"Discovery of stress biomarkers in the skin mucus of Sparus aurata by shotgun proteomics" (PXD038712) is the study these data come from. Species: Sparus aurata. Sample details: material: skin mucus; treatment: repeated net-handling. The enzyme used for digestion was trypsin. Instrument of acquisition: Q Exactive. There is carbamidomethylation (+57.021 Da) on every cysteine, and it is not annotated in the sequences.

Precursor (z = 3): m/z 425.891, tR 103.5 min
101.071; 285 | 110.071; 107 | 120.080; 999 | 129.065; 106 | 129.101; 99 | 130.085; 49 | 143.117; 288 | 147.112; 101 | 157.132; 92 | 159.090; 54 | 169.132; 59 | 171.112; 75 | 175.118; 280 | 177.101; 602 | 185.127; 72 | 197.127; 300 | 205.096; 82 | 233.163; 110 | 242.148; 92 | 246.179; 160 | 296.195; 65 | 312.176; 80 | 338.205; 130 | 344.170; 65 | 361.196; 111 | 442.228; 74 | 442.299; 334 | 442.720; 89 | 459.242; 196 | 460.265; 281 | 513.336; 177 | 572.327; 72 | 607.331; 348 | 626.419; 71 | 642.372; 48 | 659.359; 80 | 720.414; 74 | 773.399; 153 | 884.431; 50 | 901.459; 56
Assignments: y(1) +R at 175.118, y(2) +H at 312.176, y(3) +F at 459.242, y(4) +I at 572.327, y(5) +S at 659.359, y(6) +N at 773.399, y(7) +Q at 901.459, b(2) +GF at 205.096, y(7)-NH3 at 884.431, y(7)-H2O^2 at 442.228, y(7)-NH3^2 at 442.720, a(2) at 177.101, internal GL-CO at 143.117, internal GL at 171.112, internal LQ at 242.148, immonium Q at 101.071, immonium H at 110.071, immonium F at 120.080
Best hit: GFGLQNSIFHR
Confidence: confident, 99%
Modified residues: none | Monoisotopic mass: 1274.6520 Da | Explained intensity: 56% | Cleavages seen: 8 of 10 | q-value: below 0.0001 | Source protein: E3 SUMO-protein ligase RanBP2 (RANBP2, A0A671X3V7) | Location: 2973-2983 | Neutral mass: 1274.651 Da | Residues the ladder does not order: G1-F2, G3-L4